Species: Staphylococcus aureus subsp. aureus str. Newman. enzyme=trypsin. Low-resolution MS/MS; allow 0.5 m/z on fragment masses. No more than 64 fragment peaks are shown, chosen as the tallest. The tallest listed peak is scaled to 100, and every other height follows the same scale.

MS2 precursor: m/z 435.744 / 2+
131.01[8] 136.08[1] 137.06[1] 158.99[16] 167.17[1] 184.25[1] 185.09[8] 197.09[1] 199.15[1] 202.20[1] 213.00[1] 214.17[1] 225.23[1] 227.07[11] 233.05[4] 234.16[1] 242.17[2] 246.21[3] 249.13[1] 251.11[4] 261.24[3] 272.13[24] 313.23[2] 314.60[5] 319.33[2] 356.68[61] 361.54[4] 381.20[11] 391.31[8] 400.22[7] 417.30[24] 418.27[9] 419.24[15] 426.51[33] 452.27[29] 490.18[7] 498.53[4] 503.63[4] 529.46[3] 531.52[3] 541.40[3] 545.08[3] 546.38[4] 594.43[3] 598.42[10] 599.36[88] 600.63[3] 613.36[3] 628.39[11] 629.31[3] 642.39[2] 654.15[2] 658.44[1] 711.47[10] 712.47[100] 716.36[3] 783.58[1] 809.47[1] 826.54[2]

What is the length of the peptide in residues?
The peptide is 8 residues long.

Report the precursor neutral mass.
The neutral mass is 869.473 Da, from (m/z − 1.00728) × 2.

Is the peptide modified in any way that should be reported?
Yes, it carries a heavy SILAC label on K8.

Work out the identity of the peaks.
y3 +PEK[+8.0142] at 381.20; y4 +A at 452.27; y4 2+ at 227.07; y5 +F at 599.36; y6 +L at 712.47; y6 2+ at 356.68; b2 +SA at 158.99; b3 +L at 272.13; b4 +F at 419.24; b5 +A at 490.18; b7 +PE at 716.36; a2 at 131.01; a4 at 391.31; precursor-H2O 2+ at 426.51

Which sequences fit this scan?
* SALFAPEK[+8.0142] - 99%

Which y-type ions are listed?
y3, y4, y5 and y6.